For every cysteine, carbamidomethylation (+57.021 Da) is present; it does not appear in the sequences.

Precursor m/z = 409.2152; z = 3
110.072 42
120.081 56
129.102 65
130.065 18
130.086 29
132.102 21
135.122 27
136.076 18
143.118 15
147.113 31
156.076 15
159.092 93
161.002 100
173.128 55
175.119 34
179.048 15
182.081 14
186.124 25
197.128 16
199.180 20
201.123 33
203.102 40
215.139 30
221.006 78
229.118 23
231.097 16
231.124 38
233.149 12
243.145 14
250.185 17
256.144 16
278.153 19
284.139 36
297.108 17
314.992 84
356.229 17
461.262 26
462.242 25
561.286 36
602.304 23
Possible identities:
1) NVKHWPWMK: 0.75
What each peak is: {"147.113": "y1", "278.153": "y2", "561.286": "y4", "129.102": "y1-H2O", "130.086": "y1-NH3", "461.262": "b4-H2O", "462.242": "b4-NH3", "186.124": "a2", "110.072": "Imm-H", "159.092": "Imm-W"}

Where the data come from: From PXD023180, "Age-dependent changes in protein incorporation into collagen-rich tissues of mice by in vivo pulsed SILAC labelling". Source organism: Mus musculus. Conditions of this sample: treatment: pulsed SILAC heavy lysine diet. Protease for the digest: trypsin. Fragmented by HCD.